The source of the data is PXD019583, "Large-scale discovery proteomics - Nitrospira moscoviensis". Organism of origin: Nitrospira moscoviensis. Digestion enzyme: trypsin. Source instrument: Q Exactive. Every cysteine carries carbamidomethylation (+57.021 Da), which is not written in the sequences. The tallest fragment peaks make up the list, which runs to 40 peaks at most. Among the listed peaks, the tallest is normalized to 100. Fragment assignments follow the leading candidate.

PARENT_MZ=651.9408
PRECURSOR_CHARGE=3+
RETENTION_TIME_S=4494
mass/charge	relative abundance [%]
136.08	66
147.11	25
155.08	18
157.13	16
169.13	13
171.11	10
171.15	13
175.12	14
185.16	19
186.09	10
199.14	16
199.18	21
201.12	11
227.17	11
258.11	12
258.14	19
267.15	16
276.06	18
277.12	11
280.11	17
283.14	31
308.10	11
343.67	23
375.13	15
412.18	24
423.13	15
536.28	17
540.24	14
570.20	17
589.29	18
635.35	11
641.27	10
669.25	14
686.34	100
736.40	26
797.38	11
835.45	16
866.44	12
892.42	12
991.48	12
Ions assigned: 136.08 (imm(Y)), 147.11 (y1), 258.14 (y2-NH3), 267.15 (a2), 283.14 (PGQ internal), 343.67 (y6^2), 375.13 (CDV internal), 412.18 (EPGQ internal), 423.13 (FCD internal), 540.24 (PGQEQ internal), 570.20 (b4), 589.29 (y5), 686.34 (y6), 797.38 (y7-H2O)
ID: FFCDVYCFEPGQEQK - 90%
Intensity explained: 51% | Backbone bonds with an ion: 4 of 14 | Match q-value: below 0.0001 | Protein match: Cupin type-2 domain-containing protein (NITMOv2_3236, A0A0K2GFA1) | Position in protein: 28-42 | Taxon: Nitrospira moscoviensis